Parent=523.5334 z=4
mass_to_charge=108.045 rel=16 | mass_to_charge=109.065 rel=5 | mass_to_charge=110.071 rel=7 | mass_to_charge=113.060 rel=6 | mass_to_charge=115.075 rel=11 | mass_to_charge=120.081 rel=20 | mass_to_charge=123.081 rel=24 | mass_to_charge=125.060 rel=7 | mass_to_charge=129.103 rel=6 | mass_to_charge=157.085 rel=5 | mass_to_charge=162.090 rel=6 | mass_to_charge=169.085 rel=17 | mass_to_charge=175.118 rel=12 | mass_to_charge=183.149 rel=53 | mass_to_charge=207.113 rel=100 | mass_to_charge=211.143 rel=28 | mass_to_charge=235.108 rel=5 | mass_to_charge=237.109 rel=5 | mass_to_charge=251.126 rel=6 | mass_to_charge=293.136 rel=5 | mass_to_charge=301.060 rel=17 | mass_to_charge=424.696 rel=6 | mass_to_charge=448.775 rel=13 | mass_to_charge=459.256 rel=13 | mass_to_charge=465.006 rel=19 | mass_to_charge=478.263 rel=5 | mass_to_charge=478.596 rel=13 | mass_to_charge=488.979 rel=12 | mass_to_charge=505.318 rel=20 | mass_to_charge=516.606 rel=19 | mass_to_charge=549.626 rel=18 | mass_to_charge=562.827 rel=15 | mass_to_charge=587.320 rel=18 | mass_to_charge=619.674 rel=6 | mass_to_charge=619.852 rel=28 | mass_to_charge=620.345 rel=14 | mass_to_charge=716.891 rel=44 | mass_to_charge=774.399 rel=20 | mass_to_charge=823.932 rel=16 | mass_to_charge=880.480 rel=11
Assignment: SFPLVDGHNDLPQVLRQR
Match probability: 99%
Modified residues: none
Formula: C92H147N29O27
Theoretical neutral mass: 2090.1021 Da
Precursor error: +1.1 ppm
Matched intensity: 73%
Protein match: Dipeptidase 3 (DPEP3, Q9H4B8)
Residues the ladder does not order: S1-F2, P12-Q17
Assignments: {"175.12": "y1+", "448.78": "y7++", "505.32": "y8++", "562.83": "y9++", "619.85": "y10++", "459.26": "y11+++", "716.89": "y12++", "478.26": "y12+++", "774.40": "y13++", "516.61": "y13+++", "823.93": "y14++", "549.63": "y14+++", "880.48": "y15++", "587.32": "y15+++", "619.67": "y16+++", "465.01": "y16++++", "235.11": "b2+", "207.11": "a2+", "183.15": "internal PL-CO", "211.14": "internal PL", "110.07": "immonium H", "120.08": "immonium F"}

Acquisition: The sample was sourced from Homo sapiens. Sample conditions: material: ejaculated spermatozoa. The protease used was trypsin. The fragments were produced by HCD.